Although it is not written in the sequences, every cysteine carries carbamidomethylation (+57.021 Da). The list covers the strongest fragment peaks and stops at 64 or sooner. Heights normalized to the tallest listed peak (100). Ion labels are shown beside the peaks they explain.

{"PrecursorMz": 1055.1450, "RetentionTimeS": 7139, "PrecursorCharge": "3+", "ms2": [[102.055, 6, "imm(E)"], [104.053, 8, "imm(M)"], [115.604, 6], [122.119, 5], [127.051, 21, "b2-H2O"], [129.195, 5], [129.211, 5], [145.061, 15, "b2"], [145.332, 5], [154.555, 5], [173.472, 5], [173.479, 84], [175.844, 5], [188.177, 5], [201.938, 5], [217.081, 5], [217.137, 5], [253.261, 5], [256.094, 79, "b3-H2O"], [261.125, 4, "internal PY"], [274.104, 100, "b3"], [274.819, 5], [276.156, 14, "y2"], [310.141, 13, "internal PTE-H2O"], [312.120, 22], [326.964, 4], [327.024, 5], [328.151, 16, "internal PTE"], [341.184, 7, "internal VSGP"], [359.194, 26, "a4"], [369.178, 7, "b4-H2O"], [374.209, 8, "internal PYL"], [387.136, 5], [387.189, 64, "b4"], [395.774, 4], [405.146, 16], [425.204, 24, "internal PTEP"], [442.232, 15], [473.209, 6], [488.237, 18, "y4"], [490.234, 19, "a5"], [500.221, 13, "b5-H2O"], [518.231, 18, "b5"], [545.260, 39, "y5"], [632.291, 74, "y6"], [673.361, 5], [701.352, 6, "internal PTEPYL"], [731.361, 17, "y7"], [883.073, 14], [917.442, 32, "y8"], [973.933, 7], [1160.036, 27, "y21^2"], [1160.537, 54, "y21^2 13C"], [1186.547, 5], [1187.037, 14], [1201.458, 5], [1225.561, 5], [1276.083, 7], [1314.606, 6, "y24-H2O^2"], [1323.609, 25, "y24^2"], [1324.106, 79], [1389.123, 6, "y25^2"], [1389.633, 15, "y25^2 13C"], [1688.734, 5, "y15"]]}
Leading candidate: GSEIMPTEPYLLGSHSGCCGIWVSGPDEK
Est. probability: 90%
PTMs: only the fixed ones; Elemental formula: C136H207N35O46S3; Calculated mass: 3162.4097 Da; Error: +1.1 ppm; Matched intensity: 68%; Cleavages seen: 12 of 28; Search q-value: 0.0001; Measured neutral mass: 3162.413 Da

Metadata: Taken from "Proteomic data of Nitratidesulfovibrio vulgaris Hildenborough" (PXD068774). Organism of origin: Nitratidesulfovibrio vulgaris str. Hildenborough. Conditions of this sample: strain: Hildenborough DSM 644; material: whole cell pellet; treatment: no sulfamethoxazole; dose: 0 µM; medium: hydrogen, acetate, sulfate; time: day 31, late stationary phase; extract: tryptic digest of crude extract. Proteolytic enzyme: trypsin. Acquisition: HCD on Orbitrap Fusion.